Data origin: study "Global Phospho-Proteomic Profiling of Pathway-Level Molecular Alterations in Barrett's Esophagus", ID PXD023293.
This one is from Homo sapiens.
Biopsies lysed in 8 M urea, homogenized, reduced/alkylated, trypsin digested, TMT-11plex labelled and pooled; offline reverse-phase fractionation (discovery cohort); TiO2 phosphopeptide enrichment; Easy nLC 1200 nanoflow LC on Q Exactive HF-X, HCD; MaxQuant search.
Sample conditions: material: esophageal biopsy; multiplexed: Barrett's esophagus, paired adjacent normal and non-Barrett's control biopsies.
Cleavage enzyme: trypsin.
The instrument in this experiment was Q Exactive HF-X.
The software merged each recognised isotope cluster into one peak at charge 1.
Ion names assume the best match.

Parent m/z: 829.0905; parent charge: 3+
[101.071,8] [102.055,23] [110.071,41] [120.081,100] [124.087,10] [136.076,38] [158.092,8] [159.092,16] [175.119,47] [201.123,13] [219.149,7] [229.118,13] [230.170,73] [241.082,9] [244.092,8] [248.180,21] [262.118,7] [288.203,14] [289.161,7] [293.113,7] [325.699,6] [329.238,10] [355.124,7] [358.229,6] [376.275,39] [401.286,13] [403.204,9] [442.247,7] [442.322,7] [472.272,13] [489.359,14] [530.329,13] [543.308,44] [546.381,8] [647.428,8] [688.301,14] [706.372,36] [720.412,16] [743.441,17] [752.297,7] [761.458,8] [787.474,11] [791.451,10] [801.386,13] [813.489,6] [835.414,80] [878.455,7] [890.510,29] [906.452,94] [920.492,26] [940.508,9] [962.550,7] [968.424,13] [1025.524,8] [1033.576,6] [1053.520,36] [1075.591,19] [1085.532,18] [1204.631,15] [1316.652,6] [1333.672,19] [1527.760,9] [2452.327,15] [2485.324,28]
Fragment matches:
y1+	175.119
y2+	288.203
y3+	401.286
y4+	530.329
y6+	743.441
y7+	890.510
y9+	1075.591
y10+	1204.631
y11+	1333.672
b1+	358.229
b2+	472.272
b3+	543.308
b4+	706.372
b5+	835.414
b6+	906.452
b7+	1053.520
y1-NH3+	158.092
y11-NH3+	1316.652
a6+	878.455
a7+	1025.524
VE-CO internal	201.123
VE internal	229.118
EN internal	244.092
FN internal	262.118
YE internal	293.113
Imm-Q	101.071
Imm-E	102.055
Imm-F	120.081
Imm-Y	136.076
tag ion	230.170
Assignment: [+229.1629]-QNAYEAFVEENAFNVEILR
How sure: 99%
Modifications: a TMT 6/10/11-plex tag on the N-terminus
Matched intensity: 65%
Bonds covered: 16 of 18
From protein: Desmocollin-3 (DSC3, Q14574)
Organism: Homo sapiens
Precursor neutral mass: 2484.250 Da